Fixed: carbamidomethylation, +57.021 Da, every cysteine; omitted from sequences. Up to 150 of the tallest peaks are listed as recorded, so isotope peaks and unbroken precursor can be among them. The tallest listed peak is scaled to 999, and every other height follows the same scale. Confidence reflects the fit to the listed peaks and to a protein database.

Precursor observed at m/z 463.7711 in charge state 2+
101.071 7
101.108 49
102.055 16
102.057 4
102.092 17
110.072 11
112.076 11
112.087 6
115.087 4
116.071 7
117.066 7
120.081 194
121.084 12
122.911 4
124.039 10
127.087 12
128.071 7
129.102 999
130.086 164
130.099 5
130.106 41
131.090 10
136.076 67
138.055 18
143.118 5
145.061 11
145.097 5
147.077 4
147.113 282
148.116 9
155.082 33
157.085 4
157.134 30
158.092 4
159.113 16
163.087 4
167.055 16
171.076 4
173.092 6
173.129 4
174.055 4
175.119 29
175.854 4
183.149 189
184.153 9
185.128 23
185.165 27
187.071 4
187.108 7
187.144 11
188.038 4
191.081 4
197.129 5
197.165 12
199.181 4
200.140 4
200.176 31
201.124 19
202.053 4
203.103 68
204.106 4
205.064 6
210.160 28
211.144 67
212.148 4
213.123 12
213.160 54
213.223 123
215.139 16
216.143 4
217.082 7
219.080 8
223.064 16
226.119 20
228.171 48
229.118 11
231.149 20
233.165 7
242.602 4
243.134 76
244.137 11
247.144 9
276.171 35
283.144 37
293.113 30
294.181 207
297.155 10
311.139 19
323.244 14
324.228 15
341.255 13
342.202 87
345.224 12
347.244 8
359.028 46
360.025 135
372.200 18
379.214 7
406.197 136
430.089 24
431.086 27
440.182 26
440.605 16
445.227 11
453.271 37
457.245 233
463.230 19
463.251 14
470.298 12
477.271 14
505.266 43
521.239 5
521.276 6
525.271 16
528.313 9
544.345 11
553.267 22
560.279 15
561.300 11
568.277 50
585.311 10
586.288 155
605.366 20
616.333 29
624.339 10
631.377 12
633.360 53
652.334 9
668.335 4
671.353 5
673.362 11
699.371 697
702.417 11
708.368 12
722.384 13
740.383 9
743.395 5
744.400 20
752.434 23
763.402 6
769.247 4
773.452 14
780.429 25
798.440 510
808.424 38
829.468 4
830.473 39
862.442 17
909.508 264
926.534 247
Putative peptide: KVIEYFK
Chance of being right: 99%
Modified residues: none
Elemental formula: C46H71N9O11
Bond coverage: 6 of 6
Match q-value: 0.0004
Source protein: Mini-chromosome maintenance complex-binding protein (MCMBP, Q9BTE3)
Location: 31-37
Taxon: Homo sapiens
Residues whose order the peaks leave open: none
Fragment assignments: y1 at 147.113 | y2 at 294.181 | y3 at 457.245 | y4 at 586.288 | y5 at 699.371 | y6 at 798.440 | b2 at 228.171 | b3 at 341.255 | b4 at 470.298 | b5 at 633.360 | b6 at 780.429 | y1-H2O at 129.102 | y1-NH3 at 130.086 | y2-H2O at 276.171 | y4-H2O at 568.277 | b2-H2O at 210.160 | b2-NH3 at 211.144 | b3-H2O at 323.244 | b3-NH3 at 324.228 | b4-NH3 at 453.271 | b5-NH3 at 616.333 | b6-NH3 at 763.402 | a1 at 101.108 | a2 at 200.176 | a5 at 605.366 | a6 at 752.434 | precursor at 926.534 | int VI-CO at 185.165 | int VI at 213.160 | int IE-CO at 215.139 | int IE at 243.134 | int YF-CO at 283.144 | int EY at 293.113 | int YF at 311.139 | int VIE at 342.202 | int IEY at 406.197 | int EYF at 440.182 | int VIEY at 505.266 | int IEYF at 553.267 | immonium E at 102.055 | immonium F at 120.081 | immonium Y at 136.076 | immonium F iso1 at 121.084 | y1-H2O iso1 at 130.106 | y1-NH3 iso1 at 131.090 | y1 iso1 at 148.116 | b2-NH3 iso1 at 212.148 | int IE-CO iso1 at 216.143 | int IE iso1 at 244.137

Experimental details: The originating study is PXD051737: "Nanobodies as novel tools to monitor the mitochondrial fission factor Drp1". The sample derives from Homo sapiens. Sample conditions: strain: HEK293; material: cell lysate pull-down (bound fraction); extract: nanotrap immunoprecipitation. Enzyme used for proteolysis: trypsin. Data acquired on Q Exactive HF. Charge deconvolution was applied to those fragments whose charge was readable.